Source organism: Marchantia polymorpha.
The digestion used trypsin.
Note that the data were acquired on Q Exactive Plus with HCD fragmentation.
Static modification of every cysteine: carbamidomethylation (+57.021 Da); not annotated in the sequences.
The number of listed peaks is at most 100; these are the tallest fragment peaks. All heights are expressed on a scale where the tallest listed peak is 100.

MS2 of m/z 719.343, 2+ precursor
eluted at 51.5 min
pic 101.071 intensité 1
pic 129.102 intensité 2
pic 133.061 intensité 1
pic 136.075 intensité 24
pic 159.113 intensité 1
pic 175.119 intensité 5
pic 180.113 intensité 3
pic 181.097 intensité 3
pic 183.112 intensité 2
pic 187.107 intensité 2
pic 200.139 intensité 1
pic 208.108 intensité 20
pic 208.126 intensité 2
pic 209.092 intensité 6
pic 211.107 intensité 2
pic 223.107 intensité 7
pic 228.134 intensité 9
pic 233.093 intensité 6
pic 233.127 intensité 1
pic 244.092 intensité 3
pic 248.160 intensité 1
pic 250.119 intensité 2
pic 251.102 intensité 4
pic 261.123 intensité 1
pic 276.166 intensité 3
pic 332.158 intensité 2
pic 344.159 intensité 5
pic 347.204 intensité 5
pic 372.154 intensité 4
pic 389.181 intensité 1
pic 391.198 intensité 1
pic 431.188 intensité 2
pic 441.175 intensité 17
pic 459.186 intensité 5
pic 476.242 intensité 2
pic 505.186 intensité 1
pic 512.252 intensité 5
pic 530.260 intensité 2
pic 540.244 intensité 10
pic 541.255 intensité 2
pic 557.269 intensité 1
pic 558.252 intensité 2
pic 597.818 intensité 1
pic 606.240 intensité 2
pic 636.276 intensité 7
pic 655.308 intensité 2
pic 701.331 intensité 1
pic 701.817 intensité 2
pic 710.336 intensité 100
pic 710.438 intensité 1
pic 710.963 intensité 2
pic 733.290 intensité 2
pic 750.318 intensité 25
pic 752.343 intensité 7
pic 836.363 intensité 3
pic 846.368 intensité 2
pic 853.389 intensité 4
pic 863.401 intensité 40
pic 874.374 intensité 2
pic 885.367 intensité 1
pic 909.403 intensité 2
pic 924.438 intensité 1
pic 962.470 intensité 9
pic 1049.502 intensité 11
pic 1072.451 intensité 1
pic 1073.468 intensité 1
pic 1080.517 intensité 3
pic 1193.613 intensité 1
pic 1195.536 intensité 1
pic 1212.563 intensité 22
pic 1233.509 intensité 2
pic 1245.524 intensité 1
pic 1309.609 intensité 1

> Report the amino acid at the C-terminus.
R, arginine.

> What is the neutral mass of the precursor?
It comes to 1436.671 Da, via (m/z − 1.00728) × 2.

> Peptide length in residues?
It contains 12 residues.

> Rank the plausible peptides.
QPYSVLNCEATR
Estimated confidence: 0.99

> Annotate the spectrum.
175.119 -> y1 +R, 276.166 -> y2 +T, 347.204 -> y3 +A, 476.242 -> y4 +E, 636.276 -> y5 +C, 750.318 -> y6 +N, 863.401 -> y7 +L, 962.470 -> y8 +V, 1049.502 -> y9 +S, 1212.563 -> y10 +Y, 1309.609 -> y11 +P, 655.308 -> y11^2, 389.181 -> b3 +QPY, 733.290 -> y6-17, 846.368 -> y7-17, 1195.536 -> y10-17, 208.108 -> b2-18, 209.092 -> b2-17, 372.154 -> b3-17, 459.186 -> b4-17, 557.269 -> b5-18, 558.252 -> b5-17, 1073.468 -> b9-18, 101.071 -> a1, 710.336 -> prec-18^2, 159.113 -> int SV-28, 187.107 -> int SV, 200.139 -> int LN-28, 223.107 -> int YS-28, 228.134 -> int LN, 233.093 -> int YS-18, 233.127 -> int PY-28, 251.102 -> int YS, 261.123 -> int PY, 136.075 -> imm(Y)

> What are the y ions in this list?
y1, y2, y3, y4, y5, y6, y7, y8, y9, y10 and y11.